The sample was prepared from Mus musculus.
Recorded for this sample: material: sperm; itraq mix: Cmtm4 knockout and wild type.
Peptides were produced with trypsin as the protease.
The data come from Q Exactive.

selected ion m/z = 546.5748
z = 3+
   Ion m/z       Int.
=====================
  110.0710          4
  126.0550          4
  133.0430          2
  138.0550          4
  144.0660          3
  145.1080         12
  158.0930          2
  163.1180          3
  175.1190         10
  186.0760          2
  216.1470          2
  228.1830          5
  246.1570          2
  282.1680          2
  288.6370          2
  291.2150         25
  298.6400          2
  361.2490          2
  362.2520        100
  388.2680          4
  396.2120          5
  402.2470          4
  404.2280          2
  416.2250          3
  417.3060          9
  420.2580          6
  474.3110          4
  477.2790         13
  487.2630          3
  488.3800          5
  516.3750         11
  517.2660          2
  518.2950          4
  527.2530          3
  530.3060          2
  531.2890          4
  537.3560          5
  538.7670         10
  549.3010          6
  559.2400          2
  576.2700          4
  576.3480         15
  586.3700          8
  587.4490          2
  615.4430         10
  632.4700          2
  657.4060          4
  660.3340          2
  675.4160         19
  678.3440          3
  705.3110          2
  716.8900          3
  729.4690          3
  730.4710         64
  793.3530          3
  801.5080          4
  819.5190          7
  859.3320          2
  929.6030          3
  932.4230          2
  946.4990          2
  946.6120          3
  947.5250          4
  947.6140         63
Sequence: [iTRAQ4plex]-HNMC[Carbamidomethyl]GDTEEEK[iTRAQ4plex], 90%
Modifications: an iTRAQ 4-plex tag on the N-terminus, carbamidomethylation on C4 and an iTRAQ 4-plex tag on K11
Formula: C59[13C]6H104N18[15N]2O25S2
Calculated monoisotopic mass: 1636.7065 Da
Backbone bonds with an ion: 8 of 10
From protein: Glutathione S-transferase Mu 5 (Gstm5, P48774)
Position in protein: 87-97
Taxon: Mus musculus
Neutral mass: 1636.703 Da
Order not fixed by the main ion series: C4-D6
Ion assignments: 110.0710 (imm. H) | 133.0430 (imm. C(cam)) | 145.1080 (whole tag) | 282.1680 (b1) | 291.2150 (y1) | 396.2120 (b2) | 402.2470 (y2-H2O) | 420.2580 (y2) | 527.2530 (b3) | 531.2890 (y3-H2O) | 549.3010 (y3) | 660.3340 (y4-H2O) | 678.3440 (y4) | 859.3320 (b6)